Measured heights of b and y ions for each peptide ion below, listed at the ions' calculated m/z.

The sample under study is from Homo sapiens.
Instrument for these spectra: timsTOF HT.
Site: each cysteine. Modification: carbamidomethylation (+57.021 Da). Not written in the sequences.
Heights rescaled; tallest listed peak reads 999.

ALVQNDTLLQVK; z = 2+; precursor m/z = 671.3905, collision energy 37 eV
412.255 330 b4
487.324 759 y4
600.408 454 y5
701.456 429 y6
816.483 966 y7
930.525 702 y8
1157.652 999 y10

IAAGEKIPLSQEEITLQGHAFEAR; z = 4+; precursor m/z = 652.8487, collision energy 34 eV
246.156 204 y2
365.685 722 y6^2+
375.199 941 y3
390.734 834 b8^2+
442.230 136 b5
458.225 761 y8^2+
490.792 344 b10^2+
514.767 466 y9^2+
522.267 519 y4
554.822 558 b11^2+
565.291 577 y10^2+
570.325 640 b6
593.304 621 y5
619.343 398 b12^2+
621.833 354 y11^2+
683.409 815 b7
683.864 325 b13^2+
686.354 791 y12^2+
730.363 529 y6
750.876 640 y13^2+
780.461 271 b8
787.385 509 y7
814.905 286 y14^2+
858.421 218 y15^2+
893.545 441 b9
911.501 344 b17^2+
914.963 446 y16^2+
915.443 912 y8
963.489 902 y17^2+
980.578 466 b10
1020.031 800 y18^2+
1028.527 165 y9
1117.594 194 b21^2+
1129.575 475 y10
1177.111 306 y21^2+
1242.659 281 y11
1500.744 213 y13
1628.803 999 y14

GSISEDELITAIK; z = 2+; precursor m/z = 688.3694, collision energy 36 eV
260.197 999 y2
331.234 294 y3
432.282 382 y4
545.366 359 y5
658.450 670 y6
718.289 823 b7
787.492 247 y7
831.373 247 b8
902.519 688 y8
944.457 306 b9
1031.562 270 y9
1118.594 546 y10

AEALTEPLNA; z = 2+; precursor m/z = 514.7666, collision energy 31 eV
204.098 999 y2
414.235 529 y4
543.277 537 y5
615.298 571 b6
828.446 705 y8